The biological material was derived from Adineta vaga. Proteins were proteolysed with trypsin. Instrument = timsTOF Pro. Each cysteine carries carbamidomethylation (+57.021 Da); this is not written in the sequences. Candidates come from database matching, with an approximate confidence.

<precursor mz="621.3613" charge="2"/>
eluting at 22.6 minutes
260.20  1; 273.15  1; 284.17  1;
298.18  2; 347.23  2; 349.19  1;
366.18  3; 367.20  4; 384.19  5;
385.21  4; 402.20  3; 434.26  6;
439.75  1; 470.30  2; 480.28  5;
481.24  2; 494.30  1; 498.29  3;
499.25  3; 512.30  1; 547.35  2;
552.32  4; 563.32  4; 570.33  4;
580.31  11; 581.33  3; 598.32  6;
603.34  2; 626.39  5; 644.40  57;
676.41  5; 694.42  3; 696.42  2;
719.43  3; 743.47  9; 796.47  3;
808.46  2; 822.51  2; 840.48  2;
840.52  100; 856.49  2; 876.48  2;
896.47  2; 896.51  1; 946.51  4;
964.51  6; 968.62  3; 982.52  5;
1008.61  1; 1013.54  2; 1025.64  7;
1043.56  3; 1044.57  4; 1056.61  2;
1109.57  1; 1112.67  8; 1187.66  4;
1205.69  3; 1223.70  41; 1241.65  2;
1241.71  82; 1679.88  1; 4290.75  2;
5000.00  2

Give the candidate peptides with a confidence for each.
ESGKPVPLSSIK
Match probability: 99%
Not ruled out: none found

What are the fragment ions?
840.52: y8 | 1241.71: precursor | 644.40: y6 | 580.31: b6-18 | 743.47: y7 | 1112.67: y11 | 1025.64: y10 | 598.32: b6 | 964.51: b10-18 | 434.26: y4 | 384.19: b4-18 | 982.52: b10 | 626.39: y6-18 | 570.33: a6 | 385.21: int. PLSS | 402.20: b4 | 581.33: int. PVPLSS | 499.25: b5 | 498.29: int. PLSSI | 968.62: y9 | 481.24: b5-18 | 347.23: y3 | 547.35: y5 | 822.51: y8-18 | 808.46: b8 | 298.18: int. PLS | 260.20: y2 | 1008.61: y10-17 | 273.15: int. SGK | 494.30: int. PVPLS

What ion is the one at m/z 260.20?
The signal at m/z 260.20 is annotated y2: the last 2 residues (IK), charge 1+.